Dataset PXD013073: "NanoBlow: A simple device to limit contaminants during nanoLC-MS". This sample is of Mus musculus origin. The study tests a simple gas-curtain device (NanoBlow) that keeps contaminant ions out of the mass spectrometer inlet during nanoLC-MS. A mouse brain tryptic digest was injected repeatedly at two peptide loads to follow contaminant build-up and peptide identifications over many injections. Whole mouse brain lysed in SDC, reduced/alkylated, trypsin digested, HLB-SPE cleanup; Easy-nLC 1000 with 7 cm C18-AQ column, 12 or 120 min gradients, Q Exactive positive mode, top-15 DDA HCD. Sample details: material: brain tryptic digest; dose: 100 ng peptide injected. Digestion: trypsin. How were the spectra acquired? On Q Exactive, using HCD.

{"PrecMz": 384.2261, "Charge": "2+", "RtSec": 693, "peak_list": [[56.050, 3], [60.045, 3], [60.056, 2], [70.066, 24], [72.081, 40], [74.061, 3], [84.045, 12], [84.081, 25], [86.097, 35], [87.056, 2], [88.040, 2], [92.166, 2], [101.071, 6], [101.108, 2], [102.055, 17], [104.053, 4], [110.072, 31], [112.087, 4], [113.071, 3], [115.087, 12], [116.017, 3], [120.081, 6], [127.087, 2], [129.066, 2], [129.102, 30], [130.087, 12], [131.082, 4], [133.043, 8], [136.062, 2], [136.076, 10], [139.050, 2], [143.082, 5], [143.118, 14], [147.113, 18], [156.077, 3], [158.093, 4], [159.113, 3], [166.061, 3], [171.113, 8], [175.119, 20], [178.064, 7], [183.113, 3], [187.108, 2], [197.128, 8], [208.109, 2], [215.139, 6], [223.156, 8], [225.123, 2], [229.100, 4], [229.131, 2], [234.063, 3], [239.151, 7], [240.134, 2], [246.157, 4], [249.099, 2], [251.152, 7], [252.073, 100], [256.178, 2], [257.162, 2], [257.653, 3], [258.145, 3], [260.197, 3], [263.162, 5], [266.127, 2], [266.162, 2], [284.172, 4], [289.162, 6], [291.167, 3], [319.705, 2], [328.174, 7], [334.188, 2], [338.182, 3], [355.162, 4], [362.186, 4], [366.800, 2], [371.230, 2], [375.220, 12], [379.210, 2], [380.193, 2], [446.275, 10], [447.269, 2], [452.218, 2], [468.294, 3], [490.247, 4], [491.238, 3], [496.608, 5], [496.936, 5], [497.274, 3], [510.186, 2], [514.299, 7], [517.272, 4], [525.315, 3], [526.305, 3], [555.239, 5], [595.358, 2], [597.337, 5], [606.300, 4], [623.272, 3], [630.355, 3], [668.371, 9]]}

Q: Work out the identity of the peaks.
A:
* 72.081 = imm(V)
* 84.045 = imm(E-H2O)
* 84.081 = imm(K-NH3)
* 86.097 = imm(L/I)
* 101.108 = imm(K)
* 102.055 = imm(E)
* 110.072 = imm(H)
* 129.102 = y1-H2O
* 130.087 = y1-NH3
* 143.118 = a2
* 147.113 = y1
* 171.113 = b2
* 266.162 = y2-H2O
* 284.172 = y2
* 375.220 = precursor-H2O(2+)
* 468.294 = y4
* 597.337 = y5
* 668.371 = y6

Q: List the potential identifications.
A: VAEALHK, 0.98

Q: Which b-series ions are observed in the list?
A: b2.

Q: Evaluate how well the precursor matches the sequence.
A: m/z calculated: 384.2241. Resulting error: +5.1 ppm.

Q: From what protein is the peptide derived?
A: Putative monooxygenase p33MONOX (P33monox, Q9DBN4), residues 148 to 154 (shared; other genes: 1).

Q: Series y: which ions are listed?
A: y1, y2, y4, y5 and y6.